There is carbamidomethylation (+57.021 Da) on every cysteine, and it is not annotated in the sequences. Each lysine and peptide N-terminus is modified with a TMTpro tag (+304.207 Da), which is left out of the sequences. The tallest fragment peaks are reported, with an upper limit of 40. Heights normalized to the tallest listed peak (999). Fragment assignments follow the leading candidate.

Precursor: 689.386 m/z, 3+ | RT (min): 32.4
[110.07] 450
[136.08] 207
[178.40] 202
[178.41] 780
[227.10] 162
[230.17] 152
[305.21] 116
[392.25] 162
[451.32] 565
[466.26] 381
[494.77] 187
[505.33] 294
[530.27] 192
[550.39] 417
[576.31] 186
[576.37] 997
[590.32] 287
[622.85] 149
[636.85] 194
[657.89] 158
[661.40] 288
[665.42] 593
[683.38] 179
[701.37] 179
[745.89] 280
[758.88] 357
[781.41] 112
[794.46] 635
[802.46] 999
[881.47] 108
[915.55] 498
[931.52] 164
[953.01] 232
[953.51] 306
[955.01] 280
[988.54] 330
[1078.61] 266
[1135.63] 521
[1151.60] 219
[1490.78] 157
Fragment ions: {"y1": 451.32, "y2": 550.39, "y3": 665.42, "y4": 794.46, "y5": 931.52, "y5^2": 466.26, "y6": 988.54, "y6^2": 494.77, "y7": 1151.60, "y7^2": 576.31, "y10": 1490.78, "y10^2": 745.89, "y11^2": 781.41, "b1": 392.25, "b2": 505.33, "b3": 576.37, "b5": 802.46, "b6": 915.55, "b7": 1078.61, "b8": 1135.63, "b9^2": 636.85, "b10^2": 701.37, "b11^2": 758.88, "prec-H2O^3": 683.38, "int. PE": 227.10, "immonium H": 110.07, "immonium Y": 136.08, "tag ion": 305.21}
Assignment: SIAPEIYGHEDVK (high, 99%)
Modifications: only the fixed ones
Share of listed intensity explained: 76%
Protein: DNA replication licensing factor MCM7 (MCM7, P33993)
Species: Homo sapiens
Measured neutral mass: 2065.136 Da
Residues whose order the peaks leave open: P4-E5

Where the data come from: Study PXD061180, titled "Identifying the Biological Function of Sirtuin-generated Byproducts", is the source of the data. Derived from Homo sapiens. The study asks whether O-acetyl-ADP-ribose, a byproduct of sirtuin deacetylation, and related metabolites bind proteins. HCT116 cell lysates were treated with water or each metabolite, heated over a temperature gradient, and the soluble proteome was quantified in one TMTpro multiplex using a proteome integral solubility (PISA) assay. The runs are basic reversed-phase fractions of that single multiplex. Recorded for this sample: strain: HCT116; material: cell lysate; extract: soluble fraction after 48-58 °C heat gradient; multiplexed treatments: water control, O-acetyl-ADP-ribose, ADP-ribose, nicotinamide, NAD, AMP (1 mM each). Protease for the digest: trypsin. Measured on Orbitrap Fusion Lumos (HCD).